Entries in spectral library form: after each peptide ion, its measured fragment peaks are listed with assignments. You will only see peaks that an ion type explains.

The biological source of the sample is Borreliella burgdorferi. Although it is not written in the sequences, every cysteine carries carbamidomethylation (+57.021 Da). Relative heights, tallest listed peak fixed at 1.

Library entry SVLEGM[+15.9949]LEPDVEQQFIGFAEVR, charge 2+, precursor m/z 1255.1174
> 159.113=0.03 = a2
> 175.119=0.04 = y1
> 187.107=0.05 = b2
> 205.064=0.04 = internal GM[+15.9949]
> 243.134=0.05 = internal LE
> 261.127=0.02 = internal M[+15.9949]L
> 274.187=0.08 = y2
> 300.155=0.04 = internal LEG
> 300.191=0.03 = b3
> 316.096=0.06 = internal EGM[+15.9949]-H2O
> 318.148=0.03 = internal GM[+15.9949]L
> 334.107=0.05 = internal EGM[+15.9949]
> 390.170=0.02 = internal M[+15.9949]LE
> 403.231=0.03 = y3
> 411.224=0.02 = b4-H2O
> 441.199=0.02 = internal EPDV
> 447.191=0.08 = internal LEGM[+15.9949]
> 468.246=0.04 = b5-H2O
> 474.268=0.08 = y4
> 486.255=0.02 = b5
> 605.295=0.02 = a6
> 615.281=0.06 = b6-H2O
> 621.336=0.03 = y5
> 633.293=0.05 = b6
> 678.358=0.20 = y6
> 682.378=0.02 = b7-CH4SO
> 697.316=0.02 = internal PDVEQQ
> 718.382=0.02 = a7
> 728.367=0.03 = b7-H2O
> 746.376=0.03 = b7
> 791.442=0.07 = y7
> 811.420=0.04 = b8-CH4SO
> 817.911=0.02 = y14²⁺
> 857.410=0.02 = b8-H2O
> 875.419=0.03 = b8
> 938.511=0.09 = y8
> 1066.569=0.06 = y9
> 1177.607=0.03 = y10-NH3
> 1194.629=0.10 = y10
> 1323.671=0.14 = y11
> 1422.740=0.13 = y12
> 1537.764=0.04 = y13
> 1616.806=0.02 = y14-H2O
> 1617.801=0.05 = y14-NH3
> 1634.819=1.00 = y14
> 1745.851=0.04 = y15-H2O
> 1763.863=0.19 = y15
> 1876.943=0.09 = y16
Match confidence: secure, 99%